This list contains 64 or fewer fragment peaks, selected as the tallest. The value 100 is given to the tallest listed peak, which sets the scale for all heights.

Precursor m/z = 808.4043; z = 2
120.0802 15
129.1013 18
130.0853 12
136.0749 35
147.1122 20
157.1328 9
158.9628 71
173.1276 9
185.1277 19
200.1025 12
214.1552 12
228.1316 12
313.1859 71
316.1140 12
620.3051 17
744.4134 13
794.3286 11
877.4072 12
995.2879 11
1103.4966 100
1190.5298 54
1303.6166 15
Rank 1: LAQLSPEEQFYYK 99%
Modified residues: none
Molecular formula: C76H110N16O23
Monoisotopic mass: 1614.7930 Da
Precursor mass error: +0.7 ppm
Share of listed intensity explained: 75%
Backbone bonds with an ion: 7 of 12
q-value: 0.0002
Protein's organism: Saccharomyces cerevisiae
Neutral mass: 1614.794 Da
Stretches of unproven order: L1-A2, P6-E7, E8-Q9, F10-Y12
Labelled peaks: 120.0802 [imm F]; 129.1013 [y1-H2O]; 130.0853 [y1-NH3]; 136.0749 [imm Y]; 147.1122 [y1]; 157.1328 [a2]; 185.1277 [b2]; 200.1025 [AQ internal]; 313.1859 [b3]; 620.3051 [y4]; 794.3286 [PEEQFY internal]; 877.4072 [y6]; 1103.4966 [y8]; 1190.5298 [y9]; 1303.6166 [y10]

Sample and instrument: Sampled organism(s): Saccharomyces cerevisiae. Digested with trypsin. Instrument for these spectra: Q Exactive.